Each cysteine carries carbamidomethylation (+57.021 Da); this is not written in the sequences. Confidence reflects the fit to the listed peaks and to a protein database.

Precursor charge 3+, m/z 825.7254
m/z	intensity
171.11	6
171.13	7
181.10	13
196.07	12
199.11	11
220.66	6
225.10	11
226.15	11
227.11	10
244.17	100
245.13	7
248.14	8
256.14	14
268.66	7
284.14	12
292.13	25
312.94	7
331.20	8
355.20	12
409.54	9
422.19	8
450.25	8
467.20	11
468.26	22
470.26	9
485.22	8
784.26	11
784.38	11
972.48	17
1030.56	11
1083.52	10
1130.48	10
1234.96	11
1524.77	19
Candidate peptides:
1) GDGPWYQFPTPEKEFIDHSPK	probable, 90%
Chemical formula: C116H159N27O34 | Monoisotopic mass: 2474.1543 Da | Backbone bonds with an ion: 5 of 20 | Protein match: NADH dehydrogenase [ubiquinone] 1 beta subcomplex subunit 5, mitochondrial (Ndufb5, Q9CQH3) | Residues: 164-184 | Neutral mass: 2474.154 Da | Order not fixed by the main ion series: G1-F8, P9-K13, E14-D17, P20-K21
Fragment ions: y2-H2O = 226.15, y2 = 244.17, y3 = 331.20, y4-H2O = 450.25, y4 = 468.26, y8 = 972.48, y13 = 1524.77

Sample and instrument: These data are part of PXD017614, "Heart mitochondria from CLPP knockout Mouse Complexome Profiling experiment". Organism(s): Mus musculus. Sample details: material: heart mitochondria; extract: digitonin, BN-PAGE gel slices. Digested with trypsin. The mass spectrometer used for acquisition was Q Exactive. Fragment m/z values are singly charged equivalents where a charge could be assigned, and as recorded otherwise.